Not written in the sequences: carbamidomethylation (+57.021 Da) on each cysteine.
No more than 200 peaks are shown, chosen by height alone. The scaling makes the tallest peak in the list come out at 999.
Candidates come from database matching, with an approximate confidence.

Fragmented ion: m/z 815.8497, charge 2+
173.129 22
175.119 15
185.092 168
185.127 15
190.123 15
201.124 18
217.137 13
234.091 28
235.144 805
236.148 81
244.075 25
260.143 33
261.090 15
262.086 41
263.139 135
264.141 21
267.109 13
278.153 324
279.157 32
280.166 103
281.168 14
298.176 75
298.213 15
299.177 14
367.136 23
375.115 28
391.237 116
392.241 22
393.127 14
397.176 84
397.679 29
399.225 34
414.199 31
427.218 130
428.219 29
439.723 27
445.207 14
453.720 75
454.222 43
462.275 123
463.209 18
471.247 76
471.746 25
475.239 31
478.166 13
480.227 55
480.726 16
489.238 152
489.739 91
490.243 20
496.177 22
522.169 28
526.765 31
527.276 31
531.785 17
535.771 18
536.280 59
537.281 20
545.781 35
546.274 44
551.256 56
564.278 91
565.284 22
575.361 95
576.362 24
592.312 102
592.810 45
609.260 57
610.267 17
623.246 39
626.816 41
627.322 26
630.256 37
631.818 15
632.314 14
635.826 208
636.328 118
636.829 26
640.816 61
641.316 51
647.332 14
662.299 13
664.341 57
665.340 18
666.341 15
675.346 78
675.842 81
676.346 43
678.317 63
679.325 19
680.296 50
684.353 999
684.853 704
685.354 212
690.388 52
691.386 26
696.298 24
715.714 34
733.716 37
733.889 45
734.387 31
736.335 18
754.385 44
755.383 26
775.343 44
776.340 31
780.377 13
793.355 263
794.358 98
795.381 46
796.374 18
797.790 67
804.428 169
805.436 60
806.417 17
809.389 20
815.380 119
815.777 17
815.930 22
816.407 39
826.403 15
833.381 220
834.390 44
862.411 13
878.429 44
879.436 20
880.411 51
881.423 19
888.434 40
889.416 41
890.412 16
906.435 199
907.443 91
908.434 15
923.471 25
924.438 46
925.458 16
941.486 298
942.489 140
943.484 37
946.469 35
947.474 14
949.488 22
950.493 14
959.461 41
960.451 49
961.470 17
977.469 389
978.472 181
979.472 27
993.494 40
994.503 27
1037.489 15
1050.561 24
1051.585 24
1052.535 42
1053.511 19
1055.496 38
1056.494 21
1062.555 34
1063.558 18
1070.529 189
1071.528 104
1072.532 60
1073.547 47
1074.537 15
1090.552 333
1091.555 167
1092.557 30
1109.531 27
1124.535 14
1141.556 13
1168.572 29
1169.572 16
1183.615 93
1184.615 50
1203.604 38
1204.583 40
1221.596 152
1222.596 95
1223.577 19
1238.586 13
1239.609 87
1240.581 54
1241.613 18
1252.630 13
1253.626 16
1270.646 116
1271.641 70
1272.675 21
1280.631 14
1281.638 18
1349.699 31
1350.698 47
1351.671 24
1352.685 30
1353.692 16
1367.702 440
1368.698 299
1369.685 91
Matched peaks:
* 623.246 = y6
* 736.335 = y7
* 833.381 = y8
* 946.469 = y9
* 1109.531 = y10
* 262.086 = b2
* 393.127 = b3
* 522.169 = b4
* 445.207 = y5-H2O
* 244.075 = b2-H2O
* 375.115 = b3-H2O
* 234.091 = a2
* 834.390 = y8+i
* 947.474 = y9+i
Match: CTMEYIPLCGSDGK
P(correct): 40%
Not ruled out: none
Neutral mass: 1629.685 Da

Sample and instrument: In terms of species, the sample is from Mustela nigripes. Conditions of this sample: material: semen (pooled by diet group); method: C18 nanoLC 60 min, Orbitrap Exploris 480, data-dependent acquisition. Protein cleavage by trypsin.